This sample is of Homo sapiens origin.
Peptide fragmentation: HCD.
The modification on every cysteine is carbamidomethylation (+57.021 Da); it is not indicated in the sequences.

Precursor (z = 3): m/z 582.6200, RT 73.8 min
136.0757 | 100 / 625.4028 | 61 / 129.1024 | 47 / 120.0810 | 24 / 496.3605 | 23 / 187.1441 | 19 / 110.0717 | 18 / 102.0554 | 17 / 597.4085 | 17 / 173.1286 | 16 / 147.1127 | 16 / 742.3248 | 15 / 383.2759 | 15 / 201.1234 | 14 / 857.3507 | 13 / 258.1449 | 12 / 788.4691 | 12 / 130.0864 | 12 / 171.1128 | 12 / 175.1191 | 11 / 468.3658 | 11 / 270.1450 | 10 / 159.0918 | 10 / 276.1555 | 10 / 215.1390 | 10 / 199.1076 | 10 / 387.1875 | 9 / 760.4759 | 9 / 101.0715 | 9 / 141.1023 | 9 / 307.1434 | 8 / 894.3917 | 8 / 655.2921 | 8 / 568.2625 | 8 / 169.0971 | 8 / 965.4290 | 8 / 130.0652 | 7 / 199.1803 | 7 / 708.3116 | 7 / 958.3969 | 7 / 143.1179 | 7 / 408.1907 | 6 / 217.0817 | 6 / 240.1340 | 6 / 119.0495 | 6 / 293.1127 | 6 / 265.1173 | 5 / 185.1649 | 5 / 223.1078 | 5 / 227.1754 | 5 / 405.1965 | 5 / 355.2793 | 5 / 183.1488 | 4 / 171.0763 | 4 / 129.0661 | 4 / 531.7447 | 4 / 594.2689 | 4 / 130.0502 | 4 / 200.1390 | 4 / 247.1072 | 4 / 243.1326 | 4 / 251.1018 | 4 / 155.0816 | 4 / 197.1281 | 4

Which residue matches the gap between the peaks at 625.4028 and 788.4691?
Gap 163.0663: tyrosine (Y), residue mass 163.0633.

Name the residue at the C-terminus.
Residue: lysine (K).

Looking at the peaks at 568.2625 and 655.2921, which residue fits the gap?
For a gap of 87.0296, the match is serine (S), with residue mass 87.0320.

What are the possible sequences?
RLLLEYTDSSYEEK - high

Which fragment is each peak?
ion	m/z
imm(E)	102.0554
y1-H2O	129.1024
y1-NH3	130.0864
imm(Y)	136.0757
y1	147.1127
internal LL-CO	199.1803
internal LE-CO	215.1390
internal TD	217.0817
internal SY-CO	223.1078
internal LL	227.1754
internal LE	243.1326
internal YT-H2O	247.1072
internal SY	251.1018
y2-H2O	258.1449
internal YT	265.1173
y2	276.1555
internal EY	293.1127
a3	355.2793
b3	383.2759
y3-H2O	387.1875
y3	405.1965
a4	468.3658
b4	496.3605
y4	568.2625
a5	597.4085
b5	625.4028
y5	655.2921
y6	742.3248
a6	760.4759
b6	788.4691
y7	857.3507
y8	958.3969

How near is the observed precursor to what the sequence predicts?
The calculated m/z is 582.6246, so the error is -7.9 ppm.

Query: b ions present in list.
b3, b4, b5 and b6.

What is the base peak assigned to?
m/z 136.0757 is assigned as imm(Y), that is, the immonium ion of tyrosine.